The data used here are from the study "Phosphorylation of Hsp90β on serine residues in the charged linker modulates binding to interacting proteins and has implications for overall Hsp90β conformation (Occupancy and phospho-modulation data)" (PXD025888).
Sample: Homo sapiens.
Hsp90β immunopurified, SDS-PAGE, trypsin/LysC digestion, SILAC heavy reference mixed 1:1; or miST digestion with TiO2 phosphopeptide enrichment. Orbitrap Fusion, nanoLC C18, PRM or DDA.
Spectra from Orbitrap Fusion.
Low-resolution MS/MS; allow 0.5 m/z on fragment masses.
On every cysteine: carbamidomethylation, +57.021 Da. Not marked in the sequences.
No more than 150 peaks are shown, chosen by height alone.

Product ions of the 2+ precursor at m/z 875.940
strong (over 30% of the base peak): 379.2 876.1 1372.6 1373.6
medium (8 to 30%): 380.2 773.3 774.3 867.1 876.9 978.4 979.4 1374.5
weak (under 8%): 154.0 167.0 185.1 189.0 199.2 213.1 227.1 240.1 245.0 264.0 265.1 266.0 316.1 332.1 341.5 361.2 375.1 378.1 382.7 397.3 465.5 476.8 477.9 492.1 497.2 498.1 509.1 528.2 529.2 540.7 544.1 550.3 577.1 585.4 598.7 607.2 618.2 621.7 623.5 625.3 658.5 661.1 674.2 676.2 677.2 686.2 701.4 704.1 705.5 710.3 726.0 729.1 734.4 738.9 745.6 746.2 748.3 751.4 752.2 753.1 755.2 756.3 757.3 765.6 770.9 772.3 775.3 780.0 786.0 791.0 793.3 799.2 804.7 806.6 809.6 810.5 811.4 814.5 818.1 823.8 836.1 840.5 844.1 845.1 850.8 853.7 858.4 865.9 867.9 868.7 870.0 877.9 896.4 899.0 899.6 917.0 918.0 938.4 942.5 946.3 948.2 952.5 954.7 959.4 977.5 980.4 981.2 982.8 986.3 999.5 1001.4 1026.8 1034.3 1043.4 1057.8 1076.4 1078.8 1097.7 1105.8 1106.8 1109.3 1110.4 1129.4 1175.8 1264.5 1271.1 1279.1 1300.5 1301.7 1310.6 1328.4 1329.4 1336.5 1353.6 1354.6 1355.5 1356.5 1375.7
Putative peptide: R(+10)PK(+8)EEDPATGTGDPPR(+10) [99%]
Theoretical neutral mass: 1749.8640 Da; Source protein: Ubiquitin carboxyl-terminal hydrolase 5 (USP5, P45974); Order not fixed by the main ion series: R1-E5, P7-D13
What each peak is: {"379.2": "y3", "1372.6": "b13", "1373.6": "b13+i", "773.3": "b6", "978.4": "y10", "979.4": "y10+i", "774.3": "b6+i", "380.2": "y3+i", "867.1": "precursor-18(2+)", "185.1": "y1", "361.2": "y3-18", "1354.6": "b13-18", "755.2": "b6-18", "658.5": "b5", "1076.4": "y11-17", "167.0": "y1-18"}